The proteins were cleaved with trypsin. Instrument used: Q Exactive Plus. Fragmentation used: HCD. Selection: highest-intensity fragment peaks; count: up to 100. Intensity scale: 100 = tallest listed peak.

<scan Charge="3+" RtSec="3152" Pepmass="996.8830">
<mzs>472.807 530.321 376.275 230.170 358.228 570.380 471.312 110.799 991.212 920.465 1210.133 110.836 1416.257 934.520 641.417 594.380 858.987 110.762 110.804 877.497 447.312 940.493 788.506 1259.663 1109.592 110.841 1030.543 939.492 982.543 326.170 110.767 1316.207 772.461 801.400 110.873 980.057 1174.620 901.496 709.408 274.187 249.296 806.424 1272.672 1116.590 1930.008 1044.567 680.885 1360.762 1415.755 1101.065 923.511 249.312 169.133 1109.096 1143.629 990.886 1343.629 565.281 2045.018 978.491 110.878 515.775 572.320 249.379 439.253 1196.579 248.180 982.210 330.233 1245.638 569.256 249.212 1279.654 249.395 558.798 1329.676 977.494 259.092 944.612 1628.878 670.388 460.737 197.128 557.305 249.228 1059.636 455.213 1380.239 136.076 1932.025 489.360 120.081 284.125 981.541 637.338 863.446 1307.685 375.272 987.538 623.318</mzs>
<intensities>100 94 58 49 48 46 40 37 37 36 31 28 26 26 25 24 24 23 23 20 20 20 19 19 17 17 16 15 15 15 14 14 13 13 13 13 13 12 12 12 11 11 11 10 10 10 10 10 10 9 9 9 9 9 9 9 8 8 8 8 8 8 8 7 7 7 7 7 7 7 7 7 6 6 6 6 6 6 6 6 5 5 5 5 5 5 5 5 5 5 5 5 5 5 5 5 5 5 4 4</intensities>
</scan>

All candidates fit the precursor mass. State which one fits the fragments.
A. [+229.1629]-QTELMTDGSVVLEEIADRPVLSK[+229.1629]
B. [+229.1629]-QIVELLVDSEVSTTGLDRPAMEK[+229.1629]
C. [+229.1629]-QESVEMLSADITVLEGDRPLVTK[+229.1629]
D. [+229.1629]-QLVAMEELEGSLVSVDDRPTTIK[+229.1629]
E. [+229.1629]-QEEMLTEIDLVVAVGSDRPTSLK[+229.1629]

Option: D; peptide: [+229.1629]-QLVAMEELEGSLVSVDDRPTTIK[+229.1629].

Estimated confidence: near certain, 99%
Fragment assignments:
- 230.170: whole tag
- 259.092: internal-EE
- 330.233: a1
- 358.228: b1
- 376.275: y1
- 471.312: b2
- 472.807: y6²⁺
- 489.360: y2
- 530.321: y7²⁺
- 570.380: b3
- 641.417: b4
- 680.885: y10²⁺
- 772.461: b5
- 788.506: y5
- 858.987: y14²⁺
- 901.496: b6
- 923.511: y15²⁺
- 944.612: y6
- 980.057: y16²⁺
- 990.886: precursor-H2O³⁺
- 991.212: precursor-NH3³⁺
- 1030.543: b7
- 1044.567: y17²⁺
- 1059.636: y7
- 1101.065: b18²⁺
- 1109.096: y18²⁺
- 1109.592: y18²⁺+i
- 1143.629: b8
- 1174.620: y19²⁺
- 1210.133: y20²⁺
- 1259.663: y21²⁺
- 1272.672: b9
- 1307.685: y22-NH3²⁺
- 1316.207: y22²⁺
- 1329.676: b10
- 1360.762: y10
- 1628.878: b13
- 1930.008: b16
- 2045.018: b17